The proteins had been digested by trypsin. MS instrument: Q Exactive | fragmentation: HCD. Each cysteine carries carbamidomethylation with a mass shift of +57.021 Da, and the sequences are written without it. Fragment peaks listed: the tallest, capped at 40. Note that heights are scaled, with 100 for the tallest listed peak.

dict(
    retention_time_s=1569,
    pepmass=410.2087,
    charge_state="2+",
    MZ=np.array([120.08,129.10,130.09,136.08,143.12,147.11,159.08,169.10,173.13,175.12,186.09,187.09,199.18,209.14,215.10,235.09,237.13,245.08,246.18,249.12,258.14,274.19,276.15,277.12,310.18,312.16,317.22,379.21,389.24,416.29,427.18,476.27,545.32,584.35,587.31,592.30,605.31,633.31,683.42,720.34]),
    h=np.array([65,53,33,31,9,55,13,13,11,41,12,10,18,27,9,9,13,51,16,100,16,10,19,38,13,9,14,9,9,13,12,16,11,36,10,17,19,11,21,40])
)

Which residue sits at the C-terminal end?
The residue is lysine (K).

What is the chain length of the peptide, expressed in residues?
7 residues in total.

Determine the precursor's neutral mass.
Take the m/z, subtract 1.00728, multiply what remains by 2, and you get 818.403 Da.

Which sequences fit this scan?
VDESLEK, probability 99%

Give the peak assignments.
{"147.11": "y1", "276.15": "y2", "389.24": "y3", "476.27": "y4", "605.31": "y5", "720.34": "y6", "215.10": "b2", "129.10": "y1-18", "130.09": "y1-17", "258.14": "y2-18", "587.31": "y5-18"}